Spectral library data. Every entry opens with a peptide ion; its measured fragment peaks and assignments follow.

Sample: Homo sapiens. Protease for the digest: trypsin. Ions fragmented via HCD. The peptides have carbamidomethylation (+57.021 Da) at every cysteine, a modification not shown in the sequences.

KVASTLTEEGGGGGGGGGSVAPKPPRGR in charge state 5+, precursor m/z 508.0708
177.1026 542
187.1081 621 internal-SV
265.1671 181
291.6792 179 y5^2
404.2513 554 y7^2
412.5706 256 y13^3
431.9125 271
439.7723 641 y8^2
448.2544 226
450.5847 281 y15^3
450.7428 199
450.9207 304 y15^3 iso1
469.5938 263 y16^3
473.2697 174
482.5992 180
487.2849 201 b5
489.3042 564 y9^2
490.2818 181
492.2863 266
526.6176 281 y19^3
532.8224 478 y10^2
560.2849 234
561.3294 526 y11^2
565.3199 180 y5-17
589.8441 723 y12^2
600.3719 636 b6
618.3530 842 y13^2
628.3022 172
646.8633 817 y14^2
657.3060 999
675.3734 911 y15^2
683.4141 188 b7-18
701.4180 625 b7
704.3837 299
713.8560 202
768.3806 174
829.4444 620
830.4563 632 b8
1366.4183 185
2537.6062 213
Confidence: 0.99